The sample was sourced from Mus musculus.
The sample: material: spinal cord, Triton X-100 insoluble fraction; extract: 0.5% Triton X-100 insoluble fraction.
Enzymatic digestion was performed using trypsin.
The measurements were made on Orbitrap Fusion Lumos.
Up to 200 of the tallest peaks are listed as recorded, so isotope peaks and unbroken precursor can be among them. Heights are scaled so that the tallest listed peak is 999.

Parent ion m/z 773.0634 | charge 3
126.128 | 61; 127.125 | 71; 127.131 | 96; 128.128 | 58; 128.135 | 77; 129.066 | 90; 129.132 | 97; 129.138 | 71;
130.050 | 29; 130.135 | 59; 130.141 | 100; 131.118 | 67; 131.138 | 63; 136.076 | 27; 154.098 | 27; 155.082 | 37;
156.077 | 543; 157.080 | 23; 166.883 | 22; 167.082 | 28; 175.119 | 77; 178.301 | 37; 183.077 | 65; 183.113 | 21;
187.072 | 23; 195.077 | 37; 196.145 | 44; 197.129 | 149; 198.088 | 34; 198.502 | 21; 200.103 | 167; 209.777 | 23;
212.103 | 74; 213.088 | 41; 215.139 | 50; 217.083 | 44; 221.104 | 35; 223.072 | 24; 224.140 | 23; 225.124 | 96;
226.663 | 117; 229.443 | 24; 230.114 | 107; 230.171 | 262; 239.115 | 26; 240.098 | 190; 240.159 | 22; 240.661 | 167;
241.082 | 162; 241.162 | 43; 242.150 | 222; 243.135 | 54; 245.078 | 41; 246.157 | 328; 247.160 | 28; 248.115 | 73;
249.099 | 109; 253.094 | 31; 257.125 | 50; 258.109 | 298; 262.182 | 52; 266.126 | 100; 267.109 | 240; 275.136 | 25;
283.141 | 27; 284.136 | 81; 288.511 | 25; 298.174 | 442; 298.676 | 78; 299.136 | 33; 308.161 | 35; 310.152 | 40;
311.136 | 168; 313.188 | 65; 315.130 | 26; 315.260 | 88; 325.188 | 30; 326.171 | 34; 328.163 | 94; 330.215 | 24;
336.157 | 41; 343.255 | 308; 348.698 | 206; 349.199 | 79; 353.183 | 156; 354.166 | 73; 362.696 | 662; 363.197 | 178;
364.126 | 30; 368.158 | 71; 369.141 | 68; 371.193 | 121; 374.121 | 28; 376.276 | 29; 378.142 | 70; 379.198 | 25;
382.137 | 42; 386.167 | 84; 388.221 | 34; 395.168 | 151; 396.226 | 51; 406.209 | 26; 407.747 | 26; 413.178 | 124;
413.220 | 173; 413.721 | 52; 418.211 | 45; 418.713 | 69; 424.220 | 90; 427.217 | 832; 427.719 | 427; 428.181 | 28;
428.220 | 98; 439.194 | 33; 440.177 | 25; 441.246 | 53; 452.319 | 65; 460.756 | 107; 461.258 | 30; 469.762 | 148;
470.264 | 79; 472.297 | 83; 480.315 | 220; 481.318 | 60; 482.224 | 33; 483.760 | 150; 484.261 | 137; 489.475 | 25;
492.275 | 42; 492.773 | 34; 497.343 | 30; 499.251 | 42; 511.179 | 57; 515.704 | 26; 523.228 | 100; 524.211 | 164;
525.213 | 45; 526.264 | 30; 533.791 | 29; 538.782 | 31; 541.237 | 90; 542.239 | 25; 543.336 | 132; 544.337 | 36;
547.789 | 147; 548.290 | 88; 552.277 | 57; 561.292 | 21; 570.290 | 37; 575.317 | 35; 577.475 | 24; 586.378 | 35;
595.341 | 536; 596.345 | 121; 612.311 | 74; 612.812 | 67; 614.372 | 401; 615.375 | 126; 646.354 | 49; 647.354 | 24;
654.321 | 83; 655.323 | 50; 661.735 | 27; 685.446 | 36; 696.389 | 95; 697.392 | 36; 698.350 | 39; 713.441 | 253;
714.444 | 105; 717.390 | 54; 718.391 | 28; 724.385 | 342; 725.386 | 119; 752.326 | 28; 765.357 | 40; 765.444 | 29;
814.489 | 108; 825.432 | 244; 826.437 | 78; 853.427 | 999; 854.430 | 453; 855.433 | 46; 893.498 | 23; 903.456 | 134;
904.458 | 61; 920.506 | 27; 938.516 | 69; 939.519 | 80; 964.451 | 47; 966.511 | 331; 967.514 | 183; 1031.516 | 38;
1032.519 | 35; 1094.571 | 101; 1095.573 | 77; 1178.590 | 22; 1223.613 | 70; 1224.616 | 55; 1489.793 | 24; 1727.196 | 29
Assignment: [TMT6plex]-LHDEEIQELQAQIQEQH
ID confidence: high, 95%
Theoretical neutral mass: 2316.1549 Da
Mass error: +5.8 ppm
Share of listed intensity explained: 68%
Bond coverage: 13 of 16
Source protein: Vimentin (Vim, P20152)
Location: 237-253
Observed mass: 2316.168 Da
Peptide ends: one end was not made by the enzyme
Order not fixed by the main ion series: L9-Q12
Fragment annotation:
* 156.077 = y1
* 284.136 = y2
* 413.178 = y3
* 541.237 = y4
* 654.321 = y5
* 343.255 = b1
* 480.315 = b2
* 240.661 = b2++
* 595.341 = b3
* 298.174 = b3++
* 724.385 = b4
* 362.696 = b4++
* 853.427 = b5
* 427.217 = b5++
* 966.511 = b6
* 483.760 = b6++
* 1094.571 = b7
* 547.789 = b7++
* 1223.613 = b8
* 612.311 = b8++
* 266.126 = y2-H2O
* 267.109 = y2-NH3
* 395.168 = y3-H2O
* 198.088 = y3-H2O++
* 523.228 = y4-H2O
* 524.211 = y4-NH3
* 765.357 = y6-NH3
* 964.451 = y8-NH3
* 418.211 = b5-H2O++
* 538.782 = b7-H2O++
* 315.260 = a1
* 452.319 = a2
* 696.389 = a4
* 825.432 = a5
* 938.516 = a6
* 200.103 = int. QA
* 215.139 = int. EI-CO
* 217.083 = int. DE-CO
* 225.124 = int. EI-H2O
* 230.114 = int. QE-CO
* 240.098 = int. QE-H2O
* 242.150 = int. IQ
* 243.135 = int. EI
* 245.078 = int. DE
* 253.094 = int. HD
* 258.109 = int. QE
* 313.188 = int. LQA
* 328.163 = int. QAQ
* 353.183 = int. EIQ-H2O
* 364.126 = int. HDE-H2O
* 368.158 = int. QEQ-H2O
* 371.193 = int. EIQ
* 374.121 = int. DEE
* 382.137 = int. HDE
* 386.167 = int. QEQ
* 441.246 = int. LQAQ
* 499.251 = int. QELQ
* 511.179 = int. HDEE
* 230.171 = intact tag
* 126.128 = tag reporter
* 127.125 = tag reporter
* 127.131 = tag reporter
* 128.128 = tag reporter
* 128.135 = tag reporter
* 129.132 = tag reporter
* 129.138 = tag reporter
* 130.135 = tag reporter
* 130.141 = tag reporter
* 131.138 = tag reporter
* 157.080 = y1 M+1
* 241.162 = b2++ M+1
* 298.676 = b3++ M+1
* 363.197 = b4++ M+1
* 427.719 = b5++ M+1
* 428.220 = b5++ M+2
* 481.318 = b2 M+1
* 484.261 = b6++ M+1
* 525.213 = y4-NH3 M+1
* 542.239 = y4 M+1
* 548.290 = b7++ M+1
* 596.345 = b3 M+1
* 612.812 = b8++ M+1
* 655.323 = y5 M+1
* 697.392 = a4 M+1
* 725.386 = b4 M+1
* 826.437 = a5 M+1
* 854.430 = b5 M+1
* 855.433 = b5 M+2
* 939.519 = a6 M+1
* 967.514 = b6 M+1
* 1095.573 = b7 M+1
* 1224.616 = b8 M+1